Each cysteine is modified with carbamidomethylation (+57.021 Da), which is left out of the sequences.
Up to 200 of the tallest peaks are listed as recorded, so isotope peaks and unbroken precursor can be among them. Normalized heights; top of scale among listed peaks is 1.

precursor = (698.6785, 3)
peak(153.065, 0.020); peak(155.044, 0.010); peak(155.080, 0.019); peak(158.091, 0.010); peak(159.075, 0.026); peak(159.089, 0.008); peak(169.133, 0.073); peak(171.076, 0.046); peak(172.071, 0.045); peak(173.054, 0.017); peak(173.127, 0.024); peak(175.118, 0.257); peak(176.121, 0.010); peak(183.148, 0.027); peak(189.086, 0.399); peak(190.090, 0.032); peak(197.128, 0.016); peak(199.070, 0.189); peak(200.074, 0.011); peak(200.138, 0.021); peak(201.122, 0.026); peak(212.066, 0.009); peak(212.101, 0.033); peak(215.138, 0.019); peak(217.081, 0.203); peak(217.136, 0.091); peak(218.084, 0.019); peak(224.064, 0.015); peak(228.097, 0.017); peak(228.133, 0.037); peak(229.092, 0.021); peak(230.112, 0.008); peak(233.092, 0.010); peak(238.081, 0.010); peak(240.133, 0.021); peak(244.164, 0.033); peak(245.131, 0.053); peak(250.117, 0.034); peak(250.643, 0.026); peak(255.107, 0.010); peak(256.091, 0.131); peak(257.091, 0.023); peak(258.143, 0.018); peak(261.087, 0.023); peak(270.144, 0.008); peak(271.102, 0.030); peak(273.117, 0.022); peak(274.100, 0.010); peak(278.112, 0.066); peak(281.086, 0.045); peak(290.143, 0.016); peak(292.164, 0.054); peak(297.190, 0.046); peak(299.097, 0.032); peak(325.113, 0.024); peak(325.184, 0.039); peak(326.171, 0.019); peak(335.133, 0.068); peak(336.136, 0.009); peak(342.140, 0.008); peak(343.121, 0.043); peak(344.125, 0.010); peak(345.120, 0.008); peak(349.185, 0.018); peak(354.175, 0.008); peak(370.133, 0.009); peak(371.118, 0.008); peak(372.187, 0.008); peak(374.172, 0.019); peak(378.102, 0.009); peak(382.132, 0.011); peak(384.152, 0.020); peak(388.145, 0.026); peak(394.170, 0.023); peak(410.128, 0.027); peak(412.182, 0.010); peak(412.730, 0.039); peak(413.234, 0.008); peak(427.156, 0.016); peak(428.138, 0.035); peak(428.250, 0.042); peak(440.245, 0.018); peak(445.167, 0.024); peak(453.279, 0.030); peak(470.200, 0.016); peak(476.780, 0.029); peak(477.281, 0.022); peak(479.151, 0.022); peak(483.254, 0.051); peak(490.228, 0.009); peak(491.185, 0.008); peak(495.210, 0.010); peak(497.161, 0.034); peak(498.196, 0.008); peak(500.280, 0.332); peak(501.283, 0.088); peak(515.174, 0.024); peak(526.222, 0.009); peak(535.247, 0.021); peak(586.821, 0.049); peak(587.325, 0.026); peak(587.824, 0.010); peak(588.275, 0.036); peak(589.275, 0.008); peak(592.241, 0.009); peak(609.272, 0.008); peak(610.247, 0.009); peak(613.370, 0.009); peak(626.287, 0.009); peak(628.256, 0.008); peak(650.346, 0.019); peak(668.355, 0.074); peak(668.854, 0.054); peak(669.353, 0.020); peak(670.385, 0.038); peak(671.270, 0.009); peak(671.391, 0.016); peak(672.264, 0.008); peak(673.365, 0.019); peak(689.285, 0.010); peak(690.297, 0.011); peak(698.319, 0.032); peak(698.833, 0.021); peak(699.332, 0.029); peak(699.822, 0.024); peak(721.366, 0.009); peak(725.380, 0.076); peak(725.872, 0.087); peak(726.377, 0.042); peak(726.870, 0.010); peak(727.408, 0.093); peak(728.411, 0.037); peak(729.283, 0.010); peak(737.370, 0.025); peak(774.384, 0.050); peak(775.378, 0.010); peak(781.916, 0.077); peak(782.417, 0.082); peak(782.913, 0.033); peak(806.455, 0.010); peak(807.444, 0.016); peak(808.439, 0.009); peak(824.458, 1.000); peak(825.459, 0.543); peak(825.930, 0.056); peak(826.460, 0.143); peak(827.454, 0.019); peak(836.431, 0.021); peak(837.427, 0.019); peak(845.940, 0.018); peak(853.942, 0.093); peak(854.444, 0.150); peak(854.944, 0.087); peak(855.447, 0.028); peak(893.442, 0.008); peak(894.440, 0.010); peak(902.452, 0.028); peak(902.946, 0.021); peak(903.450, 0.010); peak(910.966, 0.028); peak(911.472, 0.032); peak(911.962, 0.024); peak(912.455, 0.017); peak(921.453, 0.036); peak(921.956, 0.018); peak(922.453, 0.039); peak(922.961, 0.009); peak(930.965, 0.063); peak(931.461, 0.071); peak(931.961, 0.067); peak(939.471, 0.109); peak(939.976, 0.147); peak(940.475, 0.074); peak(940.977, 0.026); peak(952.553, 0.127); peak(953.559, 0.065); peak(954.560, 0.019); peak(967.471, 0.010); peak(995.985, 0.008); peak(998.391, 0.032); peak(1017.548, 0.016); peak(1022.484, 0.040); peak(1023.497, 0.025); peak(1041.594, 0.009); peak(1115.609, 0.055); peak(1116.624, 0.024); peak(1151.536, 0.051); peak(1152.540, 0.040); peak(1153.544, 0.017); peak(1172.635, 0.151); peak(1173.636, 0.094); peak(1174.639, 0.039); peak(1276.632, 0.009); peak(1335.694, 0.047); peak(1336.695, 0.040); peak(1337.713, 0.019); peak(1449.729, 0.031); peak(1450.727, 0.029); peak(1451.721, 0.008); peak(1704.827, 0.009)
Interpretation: DTGNGSLNYGYKPGGIPIDR
Probability correct: 0.99
Runners-up: none found
Elemental formula: C91H140N26O31; Mass error: -2.0 ppm; Bonds covered: 17 of 19; Neutral mass: 2093.014 Da
Annotated peaks:
175.118	y1
290.143	y2
500.280	y4
250.643	y4++
613.370	y5
670.385	y6
727.408	y7
824.458	y8
412.730	y8++
952.553	y9
476.780	y9++
1115.609	y10
1172.635	y11
586.821	y11++
1335.694	y12
668.355	y12++
1449.729	y13
725.380	y13++
781.916	y14++
853.942	y16++
910.966	y17++
939.471	y18++
217.081	b2
274.100	b3
388.145	b4
445.167	b5
158.091	y1-NH3
273.117	y2-NH3
483.254	y4-NH3
806.455	y8-H2O
902.452	y17-NH3++
930.965	y18-NH3++
199.070	b2-H2O
256.091	b3-H2O
370.133	b4-H2O
371.118	b4-NH3
427.156	b5-H2O
428.138	b5-NH3
515.174	b6-NH3
628.256	b7-NH3
189.086	a2
155.080	int. PG
159.075	int. TG
172.071	int. GN
173.127	int. SL-CO
200.138	int. LN-CO
201.122	int. SL
212.101	int. PGG
228.133	int. LN
229.092	int. GNG
240.133	int. GSL-H2O
250.117	int. NY-CO
258.143	int. GSL
278.112	int. NY
292.164	int. YK
325.184	int. PGGI
326.171	int. PID
335.133	int. NYG
349.185	int. GYK
372.187	int. NGSL
384.152	int. YGY
498.196	int. NYGY
176.121	y1 isotope
190.090	a2 isotope
200.074	b2-H2O isotope
218.084	b2 isotope
336.136	int. NYG isotope
413.234	y8++ isotope
477.281	y9++ isotope
501.283	y4 isotope
587.325	y11++ isotope
587.824	y11++ 2nd isotope
668.854	y12++ isotope
669.353	y12++ 2nd isotope
671.391	y6 isotope
728.411	y7 isotope
782.417	y14++ isotope
782.913	y14++ 2nd isotope
825.459	y8 isotope
826.460	y8 2nd isotope
854.444	y16++ isotope
854.944	y16++ 2nd isotope
855.447	y16++ 3rd isotope
902.946	y17-NH3++ isotope
903.450	y17-NH3++ 2nd isotope
911.472	y17++ isotope
931.461	y18-NH3++ isotope
931.961	y18-NH3++ 2nd isotope
939.976	y18++ isotope
940.475	y18++ 2nd isotope
940.977	y18++ 3rd isotope
953.559	y9 isotope
954.560	y9 2nd isotope
1173.636	y11 isotope
1174.639	y11 2nd isotope
1336.695	y12 isotope
1450.727	y13 isotope
1451.721	y13 2nd isotope

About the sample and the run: Protease for the digest: trypsin. Instrument = Q Exactive.